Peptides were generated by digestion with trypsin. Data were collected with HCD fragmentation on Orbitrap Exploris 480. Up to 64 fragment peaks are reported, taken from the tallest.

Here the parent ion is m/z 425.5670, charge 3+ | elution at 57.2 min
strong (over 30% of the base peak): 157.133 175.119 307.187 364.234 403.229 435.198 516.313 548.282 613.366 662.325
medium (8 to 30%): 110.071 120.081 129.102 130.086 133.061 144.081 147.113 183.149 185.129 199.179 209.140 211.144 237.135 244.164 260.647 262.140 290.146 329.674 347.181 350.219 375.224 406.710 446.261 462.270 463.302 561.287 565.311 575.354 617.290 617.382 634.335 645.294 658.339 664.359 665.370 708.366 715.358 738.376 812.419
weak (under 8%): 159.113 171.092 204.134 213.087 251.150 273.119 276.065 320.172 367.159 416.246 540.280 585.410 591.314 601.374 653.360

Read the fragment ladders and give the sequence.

The neutral mass of the precursor (m/z 425.5670, 3+) is 1273.679 Da.

The y series goes from the C-terminus, and its starting value is water plus a proton (19.018):
y1 175.119: +156.101 = R
y2 290.146: +115.027 = D
y3 403.229: +113.083 = L/I
y4 516.313: +113.084 = L/I
y5 613.366: +97.053 = P
Beyond the last y ion, up to the whole peptide (MH+): 661.32 = a stretch that the mass alone does not identify

Start at 1.007 (a proton) and follow the b series from the N-terminus:
b2 320.172: +319.165 = a gap that fits R + Y (order open)
b3 435.198: +115.026 = D
b4 548.282: +113.084 = L/I
b5 662.325: +114.043 = N

Partial sequence: (319.165 Da)DLNPLLDR. L = Leu or Ile.

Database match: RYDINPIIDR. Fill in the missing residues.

319.165: RY, 319.164 by calculation
The peptide's calculated mass is 1273.678 Da.

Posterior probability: 0.99
Ion assignments: 175.119: y1, 183.149: PI-CO internal, 211.144: PI internal, 273.119: y2-NH3, 290.146: y2, 307.187: y5^2, 320.172: b2, 403.229: y3, 435.198: b3, 516.313: y4, 548.282: b4, 613.366: y5, 634.335: a5, 645.294: b5-NH3, 662.325: b5
Probable second peptide in the scan: LIHVPGPDAIDK, charge 3, m/z 425.57; its peaks: 147.113: y1, 262.140: y2, 364.234: b3, 375.224: y3, 446.261: y4, 463.302: b4, 561.287: y5, 658.339: y6, 715.358: y7, 812.419: y8